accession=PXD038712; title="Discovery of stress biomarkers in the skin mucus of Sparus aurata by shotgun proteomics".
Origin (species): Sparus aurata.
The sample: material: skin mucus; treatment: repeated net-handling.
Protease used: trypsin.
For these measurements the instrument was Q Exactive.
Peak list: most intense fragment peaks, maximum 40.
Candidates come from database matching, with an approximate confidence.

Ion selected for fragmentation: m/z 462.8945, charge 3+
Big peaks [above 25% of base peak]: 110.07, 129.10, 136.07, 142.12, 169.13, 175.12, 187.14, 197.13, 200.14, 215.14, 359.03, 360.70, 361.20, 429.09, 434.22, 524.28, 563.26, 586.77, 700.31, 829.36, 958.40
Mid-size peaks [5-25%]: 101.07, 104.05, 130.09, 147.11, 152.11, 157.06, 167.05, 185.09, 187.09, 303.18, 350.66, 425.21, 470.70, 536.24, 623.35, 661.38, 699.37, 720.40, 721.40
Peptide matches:
* LTTLEEHEMQR, 99%
PTMs: none
Molecular formula: C57H95N17O21S
Theoretical neutral mass: 1385.6609 Da
Precursor error: +0.5 ppm
Explained intensity: 46%
Bond coverage: 9 of 10
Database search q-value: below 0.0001
Protein match: Spectrin beta chain (SPTBN2, A0A671YL46)
Protein positions: 2081-2091
Species: Sparus aurata
Precursor neutral mass: 1385.662 Da
Order not shown by the fragments: L1-T2
Peak labels:
- y(1) +R, 175.12
- y(2) +Q, 303.18
- y(3) +M, 434.22
- y(4) +E, 563.26
- y(5) +H, 700.31
- y(5)++, 350.66
- y(6) +E, 829.36
- y(7) +E, 958.40
- y(8)++ +L, 536.24
- y(9)++ +T, 586.77
- b(2) +LT, 215.14
- y(7)-H2O++, 470.70
- b(2)-H2O, 197.13
- a(2), 187.14
- immonium Q, 101.07
- immonium M, 104.05
- immonium H, 110.07
Probable second peptide in the scan: SDPVVSYR (2+), giving y(3) 425.21, y(4) 524.28, y(5) 623.35, y(6) 720.40